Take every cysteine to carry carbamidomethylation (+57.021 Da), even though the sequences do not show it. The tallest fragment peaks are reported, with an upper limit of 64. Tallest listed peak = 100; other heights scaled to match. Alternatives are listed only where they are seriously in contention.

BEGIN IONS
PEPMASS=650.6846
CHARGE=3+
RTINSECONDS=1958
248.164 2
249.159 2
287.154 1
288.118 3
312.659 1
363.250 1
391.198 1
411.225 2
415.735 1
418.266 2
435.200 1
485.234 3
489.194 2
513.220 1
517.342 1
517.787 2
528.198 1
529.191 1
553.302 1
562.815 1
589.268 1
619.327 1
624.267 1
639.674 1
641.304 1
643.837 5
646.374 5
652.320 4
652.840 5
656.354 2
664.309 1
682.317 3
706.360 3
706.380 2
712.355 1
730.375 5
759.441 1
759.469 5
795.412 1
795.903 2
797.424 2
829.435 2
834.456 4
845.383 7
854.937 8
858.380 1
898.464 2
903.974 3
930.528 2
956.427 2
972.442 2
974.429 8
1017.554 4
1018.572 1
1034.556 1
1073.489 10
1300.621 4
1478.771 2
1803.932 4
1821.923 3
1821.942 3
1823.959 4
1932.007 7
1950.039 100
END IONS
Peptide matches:
* KIDNTSAVSSIKSEEITK (0.50)
* KIDNTSAVSSLKSEEITK (0.50)
These differ only by I and L, which have the same mass.
Peak assignments (first sequence):
1950.04 precursor
854.94 y16 2+
730.38 b7
834.46 y7
1017.55 y9-NH3
1803.93 b17
1821.94 y17
706.36 y6
248.16 y2
517.79 y9 2+
898.46 b9-H2O
829.44 b8
930.53 y8-NH3
797.42 y15 2+
712.36 b7-H2O
1034.56 y9
619.33 y5
795.41 b15 2+

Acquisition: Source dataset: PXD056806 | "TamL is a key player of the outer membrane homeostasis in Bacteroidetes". The sample originates from Flavobacterium johnsoniae. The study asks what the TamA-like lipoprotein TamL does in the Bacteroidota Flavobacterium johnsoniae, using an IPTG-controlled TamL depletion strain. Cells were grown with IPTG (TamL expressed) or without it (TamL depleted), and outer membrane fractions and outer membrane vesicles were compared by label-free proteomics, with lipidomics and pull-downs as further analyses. Recorded for this sample: medium: CYE medium. The proteins were cleaved with trypsin. Mass spectrometer: timsTOF Pro.